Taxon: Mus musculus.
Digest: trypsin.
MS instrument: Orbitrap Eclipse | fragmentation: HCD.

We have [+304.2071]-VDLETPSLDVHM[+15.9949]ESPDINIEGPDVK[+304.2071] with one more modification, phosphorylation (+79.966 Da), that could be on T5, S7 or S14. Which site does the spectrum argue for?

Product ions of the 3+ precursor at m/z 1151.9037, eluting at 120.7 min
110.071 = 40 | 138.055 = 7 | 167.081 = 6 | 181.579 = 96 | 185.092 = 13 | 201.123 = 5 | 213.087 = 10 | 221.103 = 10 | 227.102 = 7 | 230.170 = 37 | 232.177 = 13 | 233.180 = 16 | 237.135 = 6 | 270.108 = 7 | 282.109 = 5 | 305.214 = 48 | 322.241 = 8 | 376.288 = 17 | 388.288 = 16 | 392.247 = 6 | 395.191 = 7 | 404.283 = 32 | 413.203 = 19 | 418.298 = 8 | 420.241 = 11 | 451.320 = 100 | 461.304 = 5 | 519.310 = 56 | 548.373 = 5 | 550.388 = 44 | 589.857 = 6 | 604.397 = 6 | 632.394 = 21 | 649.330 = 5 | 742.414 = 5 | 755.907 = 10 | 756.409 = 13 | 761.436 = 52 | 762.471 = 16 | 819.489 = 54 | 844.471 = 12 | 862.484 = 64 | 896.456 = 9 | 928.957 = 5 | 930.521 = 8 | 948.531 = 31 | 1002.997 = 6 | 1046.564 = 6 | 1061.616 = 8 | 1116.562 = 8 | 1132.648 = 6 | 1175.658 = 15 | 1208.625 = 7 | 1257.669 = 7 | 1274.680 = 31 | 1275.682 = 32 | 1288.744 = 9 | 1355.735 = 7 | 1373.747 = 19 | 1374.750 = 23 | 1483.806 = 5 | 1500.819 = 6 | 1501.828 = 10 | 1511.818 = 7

S14 accounts for b11++ at 755.907, b9 at 1274.680 and b10 at 1373.747, which S7 cannot do. When tested against b5 at 862.484, b9 at 1274.680 and b10 at 1373.747, the placement at S14 holds and the placement at T5 does not. The location is S14: [+304.2071]-VDLETPSLDVHM[+15.9949]ES[+79.9663]PDINIEGPDVK[+304.2071].

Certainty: near certain
Ion assignments: 110.071 is H immonium, 167.081 is internal-PS-H2O, 185.092 is internal-PS, 201.123 is internal-SL, 213.087 is internal-PD, 237.135 is internal-VH, 270.108 is internal-GPD, 305.214 is tag ion, 376.288 is a1, 404.283 is b1, 413.203 is internal-PSLD, 451.320 is y1, 519.310 is b2, 550.388 is y2, 604.397 is a3, 632.394 is b3, 649.330 is internal-PSLDVH, 755.907 is b11++, 756.409 is b11++ iso1, 761.436 is b4, 762.471 is y4, 819.489 is y5, 844.471 is b5-H2O, 862.484 is b5, 930.521 is y6-H2O, 948.531 is y6, 1046.564 is b7, 1061.616 is y7, 1175.658 is y8, 1274.680 is b9, 1275.682 is b9 iso1, 1288.744 is y9, 1355.735 is b10-H2O, 1373.747 is b10, 1374.750 is b10 iso1, 1483.806 is y11-NH3, 1500.819 is y11, 1501.828 is y11 iso1